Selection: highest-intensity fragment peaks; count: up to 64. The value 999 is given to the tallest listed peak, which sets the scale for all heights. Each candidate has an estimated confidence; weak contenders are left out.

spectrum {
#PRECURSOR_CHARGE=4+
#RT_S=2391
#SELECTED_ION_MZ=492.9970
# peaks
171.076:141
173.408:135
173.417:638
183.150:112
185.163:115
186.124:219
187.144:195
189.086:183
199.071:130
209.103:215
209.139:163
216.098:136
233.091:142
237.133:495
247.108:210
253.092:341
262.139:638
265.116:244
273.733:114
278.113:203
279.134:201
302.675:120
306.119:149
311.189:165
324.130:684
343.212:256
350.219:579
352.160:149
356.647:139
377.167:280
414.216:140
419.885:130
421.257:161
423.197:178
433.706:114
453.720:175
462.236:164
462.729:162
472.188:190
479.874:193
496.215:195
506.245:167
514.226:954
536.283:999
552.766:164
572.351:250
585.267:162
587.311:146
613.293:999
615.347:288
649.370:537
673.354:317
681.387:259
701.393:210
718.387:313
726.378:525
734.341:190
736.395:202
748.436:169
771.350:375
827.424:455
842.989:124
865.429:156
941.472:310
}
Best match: LVHADLSEYNTIVHDDK [0.99]
Elemental formula: C86H133N23O30
Calculated mass: 1967.9589 Da
Error: +0.0 ppm
Backbone bonds with an ion: 13 of 16
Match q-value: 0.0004
Protein: Serine/threonine-protein kinase RIO1 (RIO1, Q12196)
Location: 240-256
Taxon: Saccharomyces cerevisiae
Order not fixed by the main ion series: L1-H3, D16-K17
Peak labels:
185.163: a2+
189.086: y3++
209.103: internal HA
209.139: internal VH-CO
216.098: internal NT
237.133: internal VH
253.092: internal HD
262.139: y2+
278.113: internal YN
324.130: internal HAD
350.219: b3+
352.160: internal VHD
377.167: y3+
414.216: y7++
421.257: b4+
423.197: internal VHAD
462.236: y8-H2O++
462.729: y8-NH3++
496.215: y4-H2O+
514.226: y4+
536.283: b5+
552.766: y9++
613.293: y5+
649.370: b6+
718.387: b7-H2O+
726.378: y6+
736.395: b7+
827.424: y7+
865.429: b8+
941.472: y8+

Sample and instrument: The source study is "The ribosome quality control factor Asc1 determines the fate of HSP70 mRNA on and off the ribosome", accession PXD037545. The sample was obtained from Saccharomyces cerevisiae. Recorded for this sample: strain: BY4741; material: cell lysate; genotype: Asc1-3xFLAG tagged; treatment: heat shock 42°C; time: 1 h; medium: YPD; extract: anti-FLAG immunoprecipitation. Enzymatic digestion was performed using trypsin. Source instrument: Orbitrap Fusion.